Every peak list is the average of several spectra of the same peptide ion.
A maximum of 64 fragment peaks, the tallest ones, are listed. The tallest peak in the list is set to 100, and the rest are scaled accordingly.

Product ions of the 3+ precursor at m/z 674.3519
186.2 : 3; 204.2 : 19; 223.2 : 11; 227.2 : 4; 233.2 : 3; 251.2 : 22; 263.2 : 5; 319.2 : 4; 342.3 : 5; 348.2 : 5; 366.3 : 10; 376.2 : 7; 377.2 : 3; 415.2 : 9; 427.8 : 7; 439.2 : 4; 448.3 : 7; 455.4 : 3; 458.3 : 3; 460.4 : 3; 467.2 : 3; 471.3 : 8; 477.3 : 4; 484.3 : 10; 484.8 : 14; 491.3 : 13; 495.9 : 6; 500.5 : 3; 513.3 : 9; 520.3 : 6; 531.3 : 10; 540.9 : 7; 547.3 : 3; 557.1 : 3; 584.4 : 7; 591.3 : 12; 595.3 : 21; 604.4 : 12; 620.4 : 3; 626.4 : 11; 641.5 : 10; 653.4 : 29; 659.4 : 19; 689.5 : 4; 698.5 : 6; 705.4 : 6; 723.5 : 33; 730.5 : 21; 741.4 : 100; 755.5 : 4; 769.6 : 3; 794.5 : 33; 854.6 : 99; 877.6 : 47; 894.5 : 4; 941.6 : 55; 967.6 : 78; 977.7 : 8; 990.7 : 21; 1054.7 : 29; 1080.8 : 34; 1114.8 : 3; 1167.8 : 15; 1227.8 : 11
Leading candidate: HLDFLDILLFAKM[Oxidation]EDGK
Confidence: 99%
Modifications: oxidation on M13
Calculated mass: 2020.0339 Da
Share of listed intensity explained: 68%
Bonds covered: 14 of 16
Order not fixed by the main ion series: H1-L2, G16-K17
Assigned peaks:
186.2 : 3 y_2-H2O; 204.2 : 19 y_2; 223.2 : 11 a_2; 227.2 : 4 unknown; 233.2 : 3 b_2-H2O; 251.2 : 22 b_2; 263.2 : 5 unknown; 319.2 : 4 y_3; 342.3 : 5 unknown; 348.2 : 5 b_3-H2O; 366.3 : 10 b_3; 376.2 : 7 unknown; 377.2 : 3 unknown; 415.2 : 9 unknown; 427.8 : 7 unknown; 439.2 : 4 unknown; 448.3 : 7 y_4; 455.4 : 3 unknown; 458.3 : 3 unknown; 460.4 : 3 unknown; 467.2 : 3 unknown; 471.3 : 8 y_8++; 477.3 : 4 unknown; 484.3 : 10 b_8++; 484.8 : 14 unknown; 491.3 : 13 unknown; 495.9 : 6 unknown; 500.5 : 3 unknown; 513.3 : 9 b_4; 520.3 : 6 unknown; 531.3 : 10 unknown; 540.9 : 7 b_9++; 547.3 : 3 unknown; 557.1 : 3 unknown; 584.4 : 7 y_10++; 591.3 : 12 y_15+++; 595.3 : 21 y_5; 604.4 : 12 unknown; 620.4 : 3 unknown; 626.4 : 11 b_5; 641.5 : 10 unknown; 653.4 : 29 unknown; 659.4 : 19 unknown; 689.5 : 4 y_12-H2O++; 698.5 : 6 y_12++; 705.4 : 6 unknown; 723.5 : 33 y_6; 730.5 : 21 unknown; 741.4 : 100 b_6; 755.5 : 4 unknown; 769.6 : 3 unknown; 794.5 : 33 y_7; 854.6 : 99 b_7; 877.6 : 47 unknown; 894.5 : 4 unknown; 941.6 : 55 y_8; 967.6 : 78 b_8; 977.7 : 8 unknown; 990.7 : 21 unknown; 1054.7 : 29 y_9; 1080.8 : 34 b_9; 1114.8 : 3 unknown; 1167.8 : 15 y_10; 1227.8 : 11 b_10

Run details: Species: Rattus norvegicus. The technique used to fragment the peptides was CID. The fragment scans are low resolution (about ±0.5 m/z).